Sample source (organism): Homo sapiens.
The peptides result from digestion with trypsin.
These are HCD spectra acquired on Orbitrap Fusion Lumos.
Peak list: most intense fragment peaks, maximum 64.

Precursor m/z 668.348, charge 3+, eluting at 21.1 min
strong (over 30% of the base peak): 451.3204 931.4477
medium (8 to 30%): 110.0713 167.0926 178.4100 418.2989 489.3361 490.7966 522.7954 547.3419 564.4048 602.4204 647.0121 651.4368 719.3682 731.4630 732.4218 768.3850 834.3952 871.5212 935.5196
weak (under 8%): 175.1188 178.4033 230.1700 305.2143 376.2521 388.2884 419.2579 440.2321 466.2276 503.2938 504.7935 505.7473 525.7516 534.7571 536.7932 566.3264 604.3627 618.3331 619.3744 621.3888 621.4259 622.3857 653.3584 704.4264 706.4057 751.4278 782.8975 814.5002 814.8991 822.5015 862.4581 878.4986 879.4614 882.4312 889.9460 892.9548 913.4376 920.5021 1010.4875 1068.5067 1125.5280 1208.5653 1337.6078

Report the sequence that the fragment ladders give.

The precursor is at m/z 668.348, its charge is 3+, and its neutral mass is 2002.022 Da.

The y series goes from the C-terminus, and its starting value is water plus a proton (19.018):
y1 175.1188: +156.1010 = R
y? 503.2938: +328.1750 = a gap that this step does not resolve
y? 719.3682: +216.0744 = a gap (could be D + T, or E + S, in either order)
y? 834.3952: +115.0270 = D
y? 931.4477: +97.0525 = P
y? 1068.5067: +137.0590 = H
y? 1125.5280: +57.0213 = G
Whole peptide (MH+) minus the last y ion: 877.50 = a gap that this step does not resolve

Series: b; read from: N-terminus; start: a proton (1.007):
b1 376.2521: +375.2448 = A with the terminal +304.21
b2 489.3361: +113.0840 = L/I
b3 602.4204: +113.0843 = L/I
b4 731.4630: +129.0426 = E
b5 878.4986: +147.0356 = M(+15.99)
b6 935.5196: +57.0210 = G

From these steps alone: [+304.2071]-ALLEM[+15.9949]GHPD<gap 216.0744><gap 328.1750>R. Leu and Ile weigh the same, so both are written L.

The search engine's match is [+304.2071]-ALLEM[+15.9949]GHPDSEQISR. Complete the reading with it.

216.0744 Da is SE, whose residues add up to 216.075.
328.1750 Da is QIS, whose residues add up to 328.175.
Its calculated mass is 2002.011 Da, and the precursor gives 2002.022.

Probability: 0.99
Interpreted peaks:
931.4477 → y8
647.0121 → parent-CH4SO(3+)
110.0713 → immonium H
719.3682 → y6
731.4630 → b4
871.5212 → b6-CH4SO
602.4204 → b3
489.3361 → b2
935.5196 → b6
834.3952 → y7
1125.5280 → y10
466.2276 → y8(2+)
814.5002 → b5-CH4SO
305.2143 → whole tag
503.2938 → y4
878.4986 → b5
1208.5653 → y11-CH4SO
175.1188 → y1
376.2521 → b1
1337.6078 → y12-CH4SO
913.4376 → y8-H2O
536.7932 → b7(2+)
1068.5067 → y9
534.7571 → y9(2+)
525.7516 → y9-H2O(2+)
814.8991 → b12(2+)
Probable co-eluting peptide: [+304.2071]-LEGQM[+15.9949]GEDGNSIK[+304.2071], charge 3, m/z 668.02; its peaks: y1 451.3204, b2 547.3419, y2 564.4048, b3 604.3627, y3 651.4368, b4 732.4218, y5 822.5015, b5 879.4614